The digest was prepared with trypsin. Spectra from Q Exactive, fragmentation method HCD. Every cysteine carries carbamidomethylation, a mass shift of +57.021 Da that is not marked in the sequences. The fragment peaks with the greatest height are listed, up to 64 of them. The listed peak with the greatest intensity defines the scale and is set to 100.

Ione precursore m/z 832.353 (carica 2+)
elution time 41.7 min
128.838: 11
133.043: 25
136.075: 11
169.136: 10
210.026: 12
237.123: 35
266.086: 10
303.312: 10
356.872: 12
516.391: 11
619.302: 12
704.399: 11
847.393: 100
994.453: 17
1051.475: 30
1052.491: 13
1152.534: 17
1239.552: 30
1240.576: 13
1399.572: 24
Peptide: TYCSTGFPMGCQVR 99%
Modified residues: only the fixed ones
Formula: C69H106N20O22S3
Calculated monoisotopic mass: 1662.6953 Da
Intensity explained: 73%
Backbone bonds with an ion: 7 of 13
Observed mass: 1662.691 Da
Order taken from the database: T1-Y2, P8-M9, G10-R14
Peaks accounted for: y5 619.30 | y7 847.39 | y8 994.45 | y9 1051.48 | y10 1152.53 | y11 1239.55 | y12 1399.57 | a2 237.12 | imm C(cam) 133.04 | imm Y 136.08